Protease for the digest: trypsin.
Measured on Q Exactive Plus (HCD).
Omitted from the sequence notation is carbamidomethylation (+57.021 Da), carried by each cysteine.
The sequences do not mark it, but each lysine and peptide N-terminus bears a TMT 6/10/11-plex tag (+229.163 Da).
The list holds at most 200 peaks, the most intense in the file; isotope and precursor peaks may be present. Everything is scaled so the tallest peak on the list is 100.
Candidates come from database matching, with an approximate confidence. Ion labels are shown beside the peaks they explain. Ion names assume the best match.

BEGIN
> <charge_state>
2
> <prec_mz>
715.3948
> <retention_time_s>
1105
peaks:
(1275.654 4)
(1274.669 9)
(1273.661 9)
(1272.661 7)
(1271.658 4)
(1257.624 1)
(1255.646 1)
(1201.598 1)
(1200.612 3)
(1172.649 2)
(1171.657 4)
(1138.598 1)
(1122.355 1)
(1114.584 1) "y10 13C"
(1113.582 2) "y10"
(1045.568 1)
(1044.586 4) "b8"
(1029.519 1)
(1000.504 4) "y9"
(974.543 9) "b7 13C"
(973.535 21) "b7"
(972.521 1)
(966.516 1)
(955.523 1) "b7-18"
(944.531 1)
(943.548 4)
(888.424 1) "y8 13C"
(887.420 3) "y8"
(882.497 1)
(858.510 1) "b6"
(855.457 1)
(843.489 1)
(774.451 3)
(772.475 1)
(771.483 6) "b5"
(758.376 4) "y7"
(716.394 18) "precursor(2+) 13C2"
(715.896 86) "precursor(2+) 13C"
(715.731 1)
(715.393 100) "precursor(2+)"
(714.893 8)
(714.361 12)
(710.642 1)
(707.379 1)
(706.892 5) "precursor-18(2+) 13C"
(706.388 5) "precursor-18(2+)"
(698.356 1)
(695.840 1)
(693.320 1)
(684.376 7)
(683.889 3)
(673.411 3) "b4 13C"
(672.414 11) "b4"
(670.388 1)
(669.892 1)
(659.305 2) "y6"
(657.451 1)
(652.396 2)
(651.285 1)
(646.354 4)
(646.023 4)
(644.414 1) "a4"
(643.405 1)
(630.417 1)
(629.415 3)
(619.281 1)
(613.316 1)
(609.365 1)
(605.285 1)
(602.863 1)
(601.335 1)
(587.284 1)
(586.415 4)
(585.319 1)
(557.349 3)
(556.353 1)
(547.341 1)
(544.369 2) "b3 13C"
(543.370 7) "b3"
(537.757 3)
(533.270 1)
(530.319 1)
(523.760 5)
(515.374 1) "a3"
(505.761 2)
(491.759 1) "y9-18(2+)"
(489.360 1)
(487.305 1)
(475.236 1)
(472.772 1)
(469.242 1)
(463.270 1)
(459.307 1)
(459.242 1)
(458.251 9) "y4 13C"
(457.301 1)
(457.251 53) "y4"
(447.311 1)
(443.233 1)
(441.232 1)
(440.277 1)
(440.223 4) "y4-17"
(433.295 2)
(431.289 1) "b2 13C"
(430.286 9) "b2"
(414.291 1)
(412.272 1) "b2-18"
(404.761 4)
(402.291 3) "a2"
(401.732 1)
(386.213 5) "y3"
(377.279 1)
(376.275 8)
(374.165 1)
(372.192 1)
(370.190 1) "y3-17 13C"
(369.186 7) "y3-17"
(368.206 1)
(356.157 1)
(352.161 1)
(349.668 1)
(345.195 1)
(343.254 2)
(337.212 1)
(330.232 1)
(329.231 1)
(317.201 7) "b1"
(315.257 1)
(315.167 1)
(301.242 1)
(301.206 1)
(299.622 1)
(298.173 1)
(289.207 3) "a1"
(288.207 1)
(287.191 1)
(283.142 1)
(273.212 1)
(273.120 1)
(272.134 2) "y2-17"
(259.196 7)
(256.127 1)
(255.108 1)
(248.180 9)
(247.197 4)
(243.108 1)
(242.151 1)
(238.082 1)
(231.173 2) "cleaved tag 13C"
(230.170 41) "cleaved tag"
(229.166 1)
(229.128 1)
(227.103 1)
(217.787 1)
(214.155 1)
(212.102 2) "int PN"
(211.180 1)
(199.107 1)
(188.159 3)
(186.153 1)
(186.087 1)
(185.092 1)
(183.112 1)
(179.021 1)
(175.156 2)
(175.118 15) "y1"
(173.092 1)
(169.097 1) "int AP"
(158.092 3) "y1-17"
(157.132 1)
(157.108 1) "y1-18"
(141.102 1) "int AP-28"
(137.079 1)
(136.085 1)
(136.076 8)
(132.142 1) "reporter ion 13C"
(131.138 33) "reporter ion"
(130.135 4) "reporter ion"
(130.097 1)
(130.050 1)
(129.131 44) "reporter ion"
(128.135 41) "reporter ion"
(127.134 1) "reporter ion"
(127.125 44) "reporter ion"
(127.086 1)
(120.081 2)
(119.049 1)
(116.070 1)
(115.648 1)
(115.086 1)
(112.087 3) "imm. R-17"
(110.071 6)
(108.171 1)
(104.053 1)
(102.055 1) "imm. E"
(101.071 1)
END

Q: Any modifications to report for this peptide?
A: None.

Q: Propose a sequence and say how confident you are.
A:
1. SLLEVSDAPNR (confidence 0.99)